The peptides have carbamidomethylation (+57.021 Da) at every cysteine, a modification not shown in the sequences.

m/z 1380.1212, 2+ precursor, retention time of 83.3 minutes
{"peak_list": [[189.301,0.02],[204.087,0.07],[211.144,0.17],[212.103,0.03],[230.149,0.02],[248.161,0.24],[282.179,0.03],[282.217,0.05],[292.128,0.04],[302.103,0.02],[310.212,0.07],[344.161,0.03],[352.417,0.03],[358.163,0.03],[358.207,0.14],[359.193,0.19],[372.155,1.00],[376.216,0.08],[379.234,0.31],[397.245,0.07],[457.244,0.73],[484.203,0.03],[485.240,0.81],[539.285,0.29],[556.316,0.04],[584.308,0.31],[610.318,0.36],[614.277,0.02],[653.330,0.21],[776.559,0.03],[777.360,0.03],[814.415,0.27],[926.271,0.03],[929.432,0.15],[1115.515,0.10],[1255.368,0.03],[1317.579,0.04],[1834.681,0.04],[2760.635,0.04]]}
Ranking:
1. [Gln->pyro-Glu]-QYPIVSIEDGLDESDWDGFAYQTK [high]
Molecular formula: C125H175N27O44 | Precursor error: -0.3 ppm | Backbone bonds with an ion: 11 of 23 | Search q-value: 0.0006
Labelled peaks:
372.155: b3
485.240: b4
457.244: a4
610.318: y5
584.308: b5
539.285: y4
814.415: y7
248.161: y2
653.330: b6-H2O
359.193: y3-NH3
211.144: int(PI)
929.432: y8
358.207: y3-H2O
1115.515: y9
376.216: y3
310.212: int(PIV)
397.245: int(PIVS)
292.128: int(YQ)
556.316: a5
1317.579: y11
358.163: int(IED)
344.161: a3
230.149: y2-H2O

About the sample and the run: Recorded for this sample: organism: Bacillus sp. enzyme=trypsin.